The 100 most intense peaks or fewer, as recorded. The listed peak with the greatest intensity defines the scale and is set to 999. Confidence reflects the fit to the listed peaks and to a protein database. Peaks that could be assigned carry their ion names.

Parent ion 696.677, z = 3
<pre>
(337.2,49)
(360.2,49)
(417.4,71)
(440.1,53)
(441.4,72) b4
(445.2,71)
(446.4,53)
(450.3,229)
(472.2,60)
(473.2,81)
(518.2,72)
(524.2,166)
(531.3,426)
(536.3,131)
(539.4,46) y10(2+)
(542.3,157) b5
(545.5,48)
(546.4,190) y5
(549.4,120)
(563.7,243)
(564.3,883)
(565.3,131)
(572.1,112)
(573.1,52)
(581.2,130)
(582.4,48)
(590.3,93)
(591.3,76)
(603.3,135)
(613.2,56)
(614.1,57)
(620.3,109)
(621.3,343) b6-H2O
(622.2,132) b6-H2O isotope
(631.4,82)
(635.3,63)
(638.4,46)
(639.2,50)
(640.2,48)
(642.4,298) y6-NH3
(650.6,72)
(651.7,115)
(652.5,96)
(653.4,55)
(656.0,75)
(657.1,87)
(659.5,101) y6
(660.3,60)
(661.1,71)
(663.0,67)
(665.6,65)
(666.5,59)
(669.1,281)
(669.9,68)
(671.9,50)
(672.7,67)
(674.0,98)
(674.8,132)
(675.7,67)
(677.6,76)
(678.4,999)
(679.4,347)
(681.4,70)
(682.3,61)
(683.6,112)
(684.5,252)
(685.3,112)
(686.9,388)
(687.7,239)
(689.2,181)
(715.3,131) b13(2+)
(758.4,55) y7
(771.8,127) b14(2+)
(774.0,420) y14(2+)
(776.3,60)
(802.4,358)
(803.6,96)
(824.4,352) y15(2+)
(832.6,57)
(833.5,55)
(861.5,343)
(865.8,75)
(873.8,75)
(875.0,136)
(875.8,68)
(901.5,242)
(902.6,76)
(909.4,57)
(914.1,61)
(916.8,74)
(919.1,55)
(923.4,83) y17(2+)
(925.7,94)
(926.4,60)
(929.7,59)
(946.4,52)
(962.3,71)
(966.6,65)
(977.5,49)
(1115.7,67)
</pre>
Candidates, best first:
* LEVVTPEENM(ox)GDVIGDLNK 99%
Formula: C88H146N22O34S; Explained intensity: 19%; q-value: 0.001; Organism: Bacteroides thetaiotaomicron; Observed mass: 2087.009 Da

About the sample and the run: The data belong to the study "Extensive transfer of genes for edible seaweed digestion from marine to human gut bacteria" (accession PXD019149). Sample: Bacteroides thetaiotaomicron. Recorded for this sample: strain: 3731. The sample was digested using trypsin. Spectrometer: LTQ Orbitrap Classic. Expect fragment mass errors of up to 0.5 m/z.